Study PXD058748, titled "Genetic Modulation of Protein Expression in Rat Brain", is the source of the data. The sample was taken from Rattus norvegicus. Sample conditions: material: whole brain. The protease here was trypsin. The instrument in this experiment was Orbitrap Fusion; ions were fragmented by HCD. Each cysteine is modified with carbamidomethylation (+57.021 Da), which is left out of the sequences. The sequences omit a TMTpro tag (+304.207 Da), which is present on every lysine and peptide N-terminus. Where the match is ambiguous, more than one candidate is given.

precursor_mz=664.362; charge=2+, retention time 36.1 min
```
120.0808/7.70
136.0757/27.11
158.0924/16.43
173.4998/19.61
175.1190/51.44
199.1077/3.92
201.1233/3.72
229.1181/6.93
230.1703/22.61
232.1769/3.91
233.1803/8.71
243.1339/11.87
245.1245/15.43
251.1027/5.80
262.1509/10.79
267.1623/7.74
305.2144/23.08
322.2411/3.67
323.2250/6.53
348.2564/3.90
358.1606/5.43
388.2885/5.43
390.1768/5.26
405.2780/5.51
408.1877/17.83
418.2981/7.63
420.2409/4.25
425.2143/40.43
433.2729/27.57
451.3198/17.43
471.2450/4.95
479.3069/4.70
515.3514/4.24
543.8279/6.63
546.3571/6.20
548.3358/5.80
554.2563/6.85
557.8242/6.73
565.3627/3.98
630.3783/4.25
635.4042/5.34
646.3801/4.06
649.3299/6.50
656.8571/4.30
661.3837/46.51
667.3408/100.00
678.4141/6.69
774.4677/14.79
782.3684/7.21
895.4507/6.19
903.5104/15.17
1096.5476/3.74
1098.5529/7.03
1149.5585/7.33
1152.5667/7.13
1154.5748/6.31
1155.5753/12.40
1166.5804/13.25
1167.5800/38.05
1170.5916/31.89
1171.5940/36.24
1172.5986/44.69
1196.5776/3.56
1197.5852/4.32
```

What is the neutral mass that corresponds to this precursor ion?
Multiplying (m/z − 1.00728) by 2 gives a neutral mass of 1326.709 Da.

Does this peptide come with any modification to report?
Negative.

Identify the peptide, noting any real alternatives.
QLDLEYSR
How sure: 0.99

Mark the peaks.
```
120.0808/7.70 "?"
136.0757/27.11 "immonium Y"
158.0924/16.43 "y1-NH3"
173.4998/19.61 "?"
175.1190/51.44 "y1"
199.1077/3.92 "?"
201.1233/3.72 "internal LD-CO"
229.1181/6.93 "internal LD"
230.1703/22.61 "?"
232.1769/3.91 "?"
233.1803/8.71 "?"
243.1339/11.87 "internal LE"
245.1245/15.43 "y2-NH3"
251.1027/5.80 "internal YS"
262.1509/10.79 "y2"
267.1623/7.74 "?"
305.2144/23.08 "cleaved tag"
322.2411/3.67 "?"
323.2250/6.53 "?"
348.2564/3.90 "?"
358.1606/5.43 "internal DLE"
388.2885/5.43 "?"
390.1768/5.26 "?"
405.2780/5.51 "a1"
408.1877/17.83 "y3-NH3"
418.2981/7.63 "?"
420.2409/4.25 "?"
425.2143/40.43 "y3"
433.2729/27.57 "b1"
451.3198/17.43 "?"
471.2450/4.95 "internal LDLE"
479.3069/4.70 "?"
515.3514/4.24 "?"
543.8279/6.63 "?"
546.3571/6.20 "b2"
548.3358/5.80 "?"
554.2563/6.85 "y4"
557.8242/6.73 "?"
565.3627/3.98 "?"
630.3783/4.25 "?"
635.4042/5.34 "?"
646.3801/4.06 "?"
649.3299/6.50 "y5-H2O"
656.8571/4.30 "?"
661.3837/46.51 "b3"
667.3408/100.00 "y5"
678.4141/6.69 "?"
774.4677/14.79 "b4"
782.3684/7.21 "y6"
895.4507/6.19 "y7"
903.5104/15.17 "b5"
1096.5476/3.74 "?"
1098.5529/7.03 "?"
1149.5585/7.33 "?"
1152.5667/7.13 "?"
1154.5748/6.31 "?"
1155.5753/12.40 "?"
1166.5804/13.25 "?"
1167.5800/38.05 "?"
1170.5916/31.89 "?"
1171.5940/36.24 "?"
1172.5986/44.69 "?"
1196.5776/3.56 "?"
1197.5852/4.32 "?"
```